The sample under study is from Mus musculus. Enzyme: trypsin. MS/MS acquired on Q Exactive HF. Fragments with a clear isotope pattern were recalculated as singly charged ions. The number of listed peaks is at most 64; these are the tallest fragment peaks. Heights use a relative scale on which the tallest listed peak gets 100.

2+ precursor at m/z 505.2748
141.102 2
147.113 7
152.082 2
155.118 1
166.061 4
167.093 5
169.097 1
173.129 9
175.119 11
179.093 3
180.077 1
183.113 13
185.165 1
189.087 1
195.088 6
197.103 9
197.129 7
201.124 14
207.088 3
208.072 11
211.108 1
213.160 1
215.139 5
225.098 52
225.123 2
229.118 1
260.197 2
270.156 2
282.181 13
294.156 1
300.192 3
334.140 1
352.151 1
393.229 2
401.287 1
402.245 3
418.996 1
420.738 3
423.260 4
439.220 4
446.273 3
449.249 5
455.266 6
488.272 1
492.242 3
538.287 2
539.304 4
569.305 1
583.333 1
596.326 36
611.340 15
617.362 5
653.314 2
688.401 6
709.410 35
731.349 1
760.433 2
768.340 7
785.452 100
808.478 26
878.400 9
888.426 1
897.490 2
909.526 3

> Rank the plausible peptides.
SHPASELLR - 0.99

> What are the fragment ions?
175.119 y1
401.287 y3
617.362 y5
688.401 y6
785.452 y7
393.229 y7++
225.098 b2
207.088 b2-H2O
197.103 a2
294.156 a3
611.340 int(PASELL)

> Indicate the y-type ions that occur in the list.
y1, y3, y5, y6 and y7.

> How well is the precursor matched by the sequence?
Error in ppm: -0.2 (calculated m/z 505.2749).

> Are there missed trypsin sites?
It has none.